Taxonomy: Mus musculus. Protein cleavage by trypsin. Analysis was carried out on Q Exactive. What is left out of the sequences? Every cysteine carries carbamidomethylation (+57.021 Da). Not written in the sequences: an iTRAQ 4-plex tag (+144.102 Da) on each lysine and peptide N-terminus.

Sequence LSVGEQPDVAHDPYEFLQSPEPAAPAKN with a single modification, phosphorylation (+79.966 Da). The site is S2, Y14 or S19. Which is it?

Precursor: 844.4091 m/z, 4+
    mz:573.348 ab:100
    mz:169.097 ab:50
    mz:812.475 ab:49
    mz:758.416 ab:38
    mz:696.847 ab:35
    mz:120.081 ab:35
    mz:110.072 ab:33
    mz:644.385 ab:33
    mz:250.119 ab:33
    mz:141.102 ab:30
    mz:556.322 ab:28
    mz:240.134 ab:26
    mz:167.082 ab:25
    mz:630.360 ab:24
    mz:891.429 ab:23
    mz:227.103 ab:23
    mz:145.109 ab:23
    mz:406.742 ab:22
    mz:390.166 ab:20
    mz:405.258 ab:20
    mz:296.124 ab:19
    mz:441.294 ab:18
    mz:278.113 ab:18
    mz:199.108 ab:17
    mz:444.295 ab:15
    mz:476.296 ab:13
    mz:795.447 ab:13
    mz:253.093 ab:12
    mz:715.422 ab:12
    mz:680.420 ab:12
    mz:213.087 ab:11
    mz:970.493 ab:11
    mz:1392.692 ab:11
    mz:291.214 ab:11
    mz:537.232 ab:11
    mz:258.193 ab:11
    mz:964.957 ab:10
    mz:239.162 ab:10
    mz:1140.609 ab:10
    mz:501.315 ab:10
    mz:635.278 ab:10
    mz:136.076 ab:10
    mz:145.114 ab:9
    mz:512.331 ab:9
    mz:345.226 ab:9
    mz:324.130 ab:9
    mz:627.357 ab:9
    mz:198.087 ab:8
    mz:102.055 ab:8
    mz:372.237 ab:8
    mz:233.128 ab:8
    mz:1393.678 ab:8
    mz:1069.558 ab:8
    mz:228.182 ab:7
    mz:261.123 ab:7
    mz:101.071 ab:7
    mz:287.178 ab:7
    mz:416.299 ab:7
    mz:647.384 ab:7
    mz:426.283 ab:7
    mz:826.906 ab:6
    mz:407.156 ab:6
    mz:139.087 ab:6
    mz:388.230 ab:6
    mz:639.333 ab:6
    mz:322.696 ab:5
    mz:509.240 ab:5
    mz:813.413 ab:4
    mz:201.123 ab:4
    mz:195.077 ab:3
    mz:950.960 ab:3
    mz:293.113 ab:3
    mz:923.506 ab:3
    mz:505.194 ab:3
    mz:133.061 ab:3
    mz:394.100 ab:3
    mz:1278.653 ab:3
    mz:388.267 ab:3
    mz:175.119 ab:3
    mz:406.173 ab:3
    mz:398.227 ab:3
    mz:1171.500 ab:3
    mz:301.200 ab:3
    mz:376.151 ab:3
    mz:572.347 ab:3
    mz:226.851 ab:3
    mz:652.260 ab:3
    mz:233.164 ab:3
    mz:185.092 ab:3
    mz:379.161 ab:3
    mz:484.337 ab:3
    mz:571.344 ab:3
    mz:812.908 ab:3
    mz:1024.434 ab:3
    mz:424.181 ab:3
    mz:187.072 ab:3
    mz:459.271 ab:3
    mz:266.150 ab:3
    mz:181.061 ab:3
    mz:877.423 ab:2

The site turns out to be S19: LSVGEQPDVAHDPYEFLQS(ph)PEPAAPAKN. b14^2+ at 826.906, b15^2+ at 891.429 and b16^2+ at 964.957: consistent with S19, not with Y14. S19 accounts for b5 at 630.360, b12^2+ at 696.847 and b6 at 758.416, which S2 cannot do.

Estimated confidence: 0.99
Assigned peaks: 101.071 [imm Q]; 102.055 [imm E]; 110.072 [imm H]; 120.081 [imm F]; 133.061 [y1]; 136.076 [imm Y]; 141.102 [internal PA-28]; 145.109 [cleaved tag]; 169.097 [internal PA]; 185.092 [internal PD-28]; 187.072 [internal GE]; 199.108 [internal PE-28]; 213.087 [internal PD]; 227.103 [internal PE]; 233.128 [internal PY-28]; 240.134 [internal PAA]; 253.093 [internal HD]; 258.193 [b1]; 261.123 [internal PY]; 287.178 [y4^2+]; 293.113 [internal YE]; 322.696 [y5^2+]; 324.130 [internal AHD]; 345.226 [b2]; 376.151 [internal DPY]; 388.230 [y2-17]; 390.166 [internal PYE]; 394.100 [internal S(ph)PE]; 398.227 [y7-17^2+]; 405.258 [y2]; 406.742 [y7^2+]; 416.299 [a3]; 426.283 [b3-18]; 441.294 [internal PAK]; 444.295 [b3]; 459.271 [y3-17]; 476.296 [y3]; 501.315 [b4]; 505.194 [internal DPYE]; 512.331 [internal APAK]; 537.232 [internal PYEF]; 556.322 [y4-17]; 573.348 [y4]; 627.357 [y5-17]; 630.360 [b5]; 635.278 [internal PDVAHD]; 639.333 [b11^2+]; 644.385 [y5]; 680.420 [internal PAAPAK]; 696.847 [b12^2+]; 715.422 [y6]; 758.416 [b6]; 795.447 [y7-17]; 812.475 [y7]; 826.906 [b14^2+]; 891.429 [b15^2+]; 923.506 [y8-18]; 964.957 [b16^2+]; 970.493 [b8]; 1069.558 [b9]; 1140.609 [b10]; 1392.692 [b12]